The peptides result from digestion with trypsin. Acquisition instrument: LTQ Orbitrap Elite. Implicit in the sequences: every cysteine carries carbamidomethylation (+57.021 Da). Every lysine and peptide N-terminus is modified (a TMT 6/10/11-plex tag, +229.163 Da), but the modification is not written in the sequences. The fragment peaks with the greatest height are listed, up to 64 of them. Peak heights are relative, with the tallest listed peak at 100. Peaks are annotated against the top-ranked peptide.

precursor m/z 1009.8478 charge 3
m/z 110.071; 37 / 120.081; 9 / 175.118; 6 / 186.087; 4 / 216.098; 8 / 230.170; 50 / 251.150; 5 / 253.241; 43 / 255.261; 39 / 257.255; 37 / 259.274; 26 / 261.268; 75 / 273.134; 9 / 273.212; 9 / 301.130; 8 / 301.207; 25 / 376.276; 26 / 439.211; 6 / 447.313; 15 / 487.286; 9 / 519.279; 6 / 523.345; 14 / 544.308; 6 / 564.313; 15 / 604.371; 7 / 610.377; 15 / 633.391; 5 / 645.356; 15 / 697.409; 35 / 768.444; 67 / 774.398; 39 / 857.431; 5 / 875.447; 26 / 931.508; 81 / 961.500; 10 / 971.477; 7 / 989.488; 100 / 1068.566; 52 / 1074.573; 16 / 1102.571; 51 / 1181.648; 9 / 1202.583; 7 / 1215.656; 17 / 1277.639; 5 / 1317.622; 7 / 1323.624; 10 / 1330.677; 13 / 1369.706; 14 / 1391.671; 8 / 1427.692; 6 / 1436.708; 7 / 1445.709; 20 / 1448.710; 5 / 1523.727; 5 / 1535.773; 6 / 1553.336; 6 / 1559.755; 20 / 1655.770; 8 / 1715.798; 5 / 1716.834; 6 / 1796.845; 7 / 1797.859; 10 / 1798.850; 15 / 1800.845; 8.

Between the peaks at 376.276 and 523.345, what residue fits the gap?
gap=147.069; residue=phenylalanine (F); residue mass=147.068

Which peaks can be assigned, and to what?
376.276 y1+ | 523.345 y2+ | 610.377 y3+ | 697.409 y4+ | 768.444 y5+ | 931.508 y6+ | 1068.566 y7+ | 1181.648 y8+ | 1369.706 y10+ | 301.207 b1+ | 487.286 b2+ | 544.308 b3+ | 645.356 b4+ | 774.398 b5+ | 875.447 b6+ | 989.488 b7+ | 1102.571 b8+ | 1215.656 b9+ | 1330.677 b10+ | 1445.709 b11+ | 1559.755 b12+ | 857.431 b6-H2O+ | 971.477 b7-H2O+ | 1427.692 b11-H2O+ | 1317.622 b22-H2O++ | 273.212 a1+ | 961.500 a7+ | 1074.573 a8+ | 216.098 internal TN | 251.150 internal IH | 273.134 internal HY-CO | 301.130 internal HY | 439.211 internal GMIH | 110.071 immonium H | 120.081 immonium F | 230.170 cleaved tag

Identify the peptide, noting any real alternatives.
AWGTETNILDDNVGMIHYASSFK
Confidence: firm

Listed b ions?
b1, b2, b3, b4, b5, b6, b7, b8, b9, b10, b11 and b12.

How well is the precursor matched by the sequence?
The calculated m/z is 1009.8477, so the error is +0.1 ppm.

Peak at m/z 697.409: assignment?
Identity of m/z 697.409: y4+ - the last 4 residues (SSFK), charge 1+.